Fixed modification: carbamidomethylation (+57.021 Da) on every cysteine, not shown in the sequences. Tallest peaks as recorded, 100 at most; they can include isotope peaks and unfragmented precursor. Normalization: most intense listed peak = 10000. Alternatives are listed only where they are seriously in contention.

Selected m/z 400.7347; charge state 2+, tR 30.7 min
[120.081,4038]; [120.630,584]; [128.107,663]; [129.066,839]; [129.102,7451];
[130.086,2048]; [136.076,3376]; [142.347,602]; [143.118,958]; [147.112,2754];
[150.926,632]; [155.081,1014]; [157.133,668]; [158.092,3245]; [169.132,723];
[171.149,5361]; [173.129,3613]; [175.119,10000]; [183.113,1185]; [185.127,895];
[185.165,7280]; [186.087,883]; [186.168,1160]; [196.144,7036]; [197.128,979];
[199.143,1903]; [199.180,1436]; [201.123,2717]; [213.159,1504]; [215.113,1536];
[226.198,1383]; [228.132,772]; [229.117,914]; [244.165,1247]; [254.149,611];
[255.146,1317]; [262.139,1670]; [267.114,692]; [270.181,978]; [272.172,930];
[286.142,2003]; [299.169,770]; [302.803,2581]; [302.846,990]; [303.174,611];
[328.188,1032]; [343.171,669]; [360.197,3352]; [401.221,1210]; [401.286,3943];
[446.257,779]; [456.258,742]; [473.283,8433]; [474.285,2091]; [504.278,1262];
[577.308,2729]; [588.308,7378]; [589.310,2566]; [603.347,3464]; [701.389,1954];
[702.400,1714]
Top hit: VLDLGAGR (0.99)
Mods: none | Intensity explained: 41% | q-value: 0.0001 | Measured neutral mass: 799.455 Da | Residues the ladder does not order: A6-G7
Fragment ions: y1 175.119; y5 473.283; y6 588.308; a2 185.165; y4 360.197; y1-NH3 158.092; y6 isotope 589.310; y5 isotope 474.285; y6-NH3²⁺ 286.142; y7 701.389; y2-NH3 215.113; b2 213.159; a2 isotope 186.168; b3 328.188; internal GAG 186.087; internal LGAG 299.169; y5-NH3 456.258; y4-NH3 343.171; y3 303.174

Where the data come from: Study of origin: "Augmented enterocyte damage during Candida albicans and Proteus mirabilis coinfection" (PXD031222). Species in the dataset: Candida albicans and Proteus mirabilis HI4320. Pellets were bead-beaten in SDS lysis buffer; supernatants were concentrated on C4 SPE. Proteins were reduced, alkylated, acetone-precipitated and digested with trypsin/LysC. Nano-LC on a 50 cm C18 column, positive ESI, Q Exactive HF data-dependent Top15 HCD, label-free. Digestion: trypsin. Measurements were performed with Q Exactive HF as the instrument.